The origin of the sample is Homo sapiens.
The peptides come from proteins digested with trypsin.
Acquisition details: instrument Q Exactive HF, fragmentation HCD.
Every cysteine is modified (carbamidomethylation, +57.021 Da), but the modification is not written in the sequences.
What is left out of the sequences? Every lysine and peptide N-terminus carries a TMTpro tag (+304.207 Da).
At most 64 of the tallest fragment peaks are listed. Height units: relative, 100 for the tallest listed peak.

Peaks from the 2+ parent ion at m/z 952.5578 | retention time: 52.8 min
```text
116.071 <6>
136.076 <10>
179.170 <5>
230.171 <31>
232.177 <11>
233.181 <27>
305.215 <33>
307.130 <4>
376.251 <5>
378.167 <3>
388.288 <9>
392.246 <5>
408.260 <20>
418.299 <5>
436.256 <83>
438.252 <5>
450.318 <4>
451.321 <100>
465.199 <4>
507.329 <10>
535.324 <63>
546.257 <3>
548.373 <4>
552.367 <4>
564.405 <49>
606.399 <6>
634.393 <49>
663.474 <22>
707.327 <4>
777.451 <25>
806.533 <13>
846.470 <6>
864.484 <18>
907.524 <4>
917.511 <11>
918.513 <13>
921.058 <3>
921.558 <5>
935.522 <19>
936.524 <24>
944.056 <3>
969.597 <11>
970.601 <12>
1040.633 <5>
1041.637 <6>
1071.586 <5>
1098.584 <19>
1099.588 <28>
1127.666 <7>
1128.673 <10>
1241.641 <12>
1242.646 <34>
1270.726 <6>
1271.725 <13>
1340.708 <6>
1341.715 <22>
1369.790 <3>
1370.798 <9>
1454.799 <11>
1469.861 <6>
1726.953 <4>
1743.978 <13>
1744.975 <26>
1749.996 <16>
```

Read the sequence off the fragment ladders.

In neutral form, the 2+ precursor at m/z 952.5578 has a mass of 1903.101 Da.

For the y series, read from the C-terminus and start from water plus a proton (19.018):
y1 451.321: +432.303 = K(+304.21)
y2 564.405: +113.084 = L/I
y3 663.474: +99.069 = V
y4 806.533: +143.059 = E(+14.02)
y5 969.597: +163.064 = Y
y6 1040.633: +71.036 = A
y7 1127.666: +87.033 = S
y8 1270.726: +143.060 = E(+14.02)
y9 1369.790: +99.064 = V
Delta mass, final y ion to intact peptide (MH+): 534.32 = a gap consistent with M + V, after taking off the terminal +304.21

In the b series, reading runs from the N-terminus and begins at a proton (1.007):
b1 436.256: +435.249 = M with the terminal +304.21
b2 535.324: +99.068 = V
b3 634.393: +99.069 = V
b4 777.451: +143.058 = E(+14.02)
b5 864.484: +87.033 = S
b6 935.522: +71.038 = A
b7 1098.584: +163.062 = Y
b8 1241.641: +143.057 = E(+14.02)
b9 1340.708: +99.067 = V
The last b ion falls 545.39 short of MH+ minus water, which corresponds to a gap consistent with K(+304.21) + L/I

The spectrum matches MVVE(+14.02)SAYE(+14.02)VIK, whose calculated mass is 1903.099 Da. The steps do not tell L from I, so the letters chosen there are not shown by the ladders.

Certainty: 0.90
Ions assigned:
451.321,y1
564.405,y2
663.474,y3
806.533,y4
969.597,y5
1040.633,y6
1127.666,y7
1270.726,y8
1369.790,y9
436.256,b1
535.324,b2
634.393,b3
777.451,b4
864.484,b5
935.522,b6
1098.584,b7
1241.641,b8
1340.708,b9
846.470,b5-H2O
917.511,b6-H2O
408.260,a1
507.329,a2
606.399,a3
907.524,a6
307.130,internal YE(+14.02)
378.167,internal AYE(+14.02)
465.199,internal E(+14.02)SAY
136.076,imm(Y)
305.215,intact tag
970.601,y5 M+1
1041.637,y6 M+1